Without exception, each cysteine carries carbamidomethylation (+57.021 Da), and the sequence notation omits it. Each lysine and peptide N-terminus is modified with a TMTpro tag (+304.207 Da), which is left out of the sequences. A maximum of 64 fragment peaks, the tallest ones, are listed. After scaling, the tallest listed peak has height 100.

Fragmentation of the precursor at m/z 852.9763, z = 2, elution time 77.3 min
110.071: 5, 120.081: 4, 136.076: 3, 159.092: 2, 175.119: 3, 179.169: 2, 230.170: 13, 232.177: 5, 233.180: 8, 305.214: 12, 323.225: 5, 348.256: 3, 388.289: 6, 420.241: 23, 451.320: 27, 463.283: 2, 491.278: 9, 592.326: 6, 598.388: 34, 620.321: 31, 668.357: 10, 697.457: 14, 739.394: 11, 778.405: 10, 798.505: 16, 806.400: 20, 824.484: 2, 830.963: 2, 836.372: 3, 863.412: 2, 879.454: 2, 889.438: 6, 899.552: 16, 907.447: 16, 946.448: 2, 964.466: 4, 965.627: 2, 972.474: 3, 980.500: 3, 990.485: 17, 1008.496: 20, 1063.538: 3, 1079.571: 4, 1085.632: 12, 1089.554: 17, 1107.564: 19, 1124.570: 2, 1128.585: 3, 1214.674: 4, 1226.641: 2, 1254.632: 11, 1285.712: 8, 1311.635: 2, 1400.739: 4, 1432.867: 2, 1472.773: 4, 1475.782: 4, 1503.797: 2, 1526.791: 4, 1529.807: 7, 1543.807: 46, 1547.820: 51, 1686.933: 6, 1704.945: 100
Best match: DAEWTTVFK
Est. probability: 99%
Bonds covered: 8 of 8
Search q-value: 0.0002
Precursor neutral mass: 1703.938 Da
Stretches of unproven order: none
Matched peaks:
110.071: 5 <none>, 120.081: 4 <F immonium>, 136.076: 3 <none>, 159.092: 2 <W immonium>, 175.119: 3 <none>, 179.169: 2 <none>, 230.170: 13 <none>, 232.177: 5 <none>, 233.180: 8 <none>, 305.214: 12 <cleaved tag>, 323.225: 5 <none>, 348.256: 3 <none>, 388.289: 6 <none>, 420.241: 23 <b1>, 451.320: 27 <y1>, 463.283: 2 <a2>, 491.278: 9 <b2>, 592.326: 6 <a3>, 598.388: 34 <y2>, 620.321: 31 <b3>, 668.357: 10 <none>, 697.457: 14 <y3>, 739.394: 11 <none>, 778.405: 10 <a4>, 798.505: 16 <y4>, 806.400: 20 <b4>, 824.484: 2 <none>, 830.963: 2 <none>, 836.372: 3 <none>, 863.412: 2 <none>, 879.454: 2 <a5>, 889.438: 6 <b5-H2O>, 899.552: 16 <y5>, 907.447: 16 <b5>, 946.448: 2 <none>, 964.466: 4 <none>, 965.627: 2 <none>, 972.474: 3 <none>, 980.500: 3 <a6>, 990.485: 17 <b6-H2O>, 1008.496: 20 <b6>, 1063.538: 3 <none>, 1079.571: 4 <a7>, 1085.632: 12 <y6>, 1089.554: 17 <b7-H2O>, 1107.564: 19 <b7>, 1124.570: 2 <none>, 1128.585: 3 <none>, 1214.674: 4 <y7>, 1226.641: 2 <a8>, 1254.632: 11 <b8>, 1285.712: 8 <y8>, 1311.635: 2 <none>, 1400.739: 4 <none>, 1432.867: 2 <none>, 1472.773: 4 <none>, 1475.782: 4 <none>, 1503.797: 2 <none>, 1526.791: 4 <none>, 1529.807: 7 <none>, 1543.807: 46 <none>, 1547.820: 51 <none>, 1686.933: 6 <none>, 1704.945: 100 <parent>

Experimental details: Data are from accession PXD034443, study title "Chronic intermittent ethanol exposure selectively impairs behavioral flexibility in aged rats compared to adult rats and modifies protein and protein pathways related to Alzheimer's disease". Sample source (organism): Rattus norvegicus. Sample conditions: material: hippocampus; time: aged (70 weeks old at start); tmt mix: ethanol gavage and water gavage rats; fraction: 17. The digest was prepared with trypsin. Instrument: Q Exactive HF.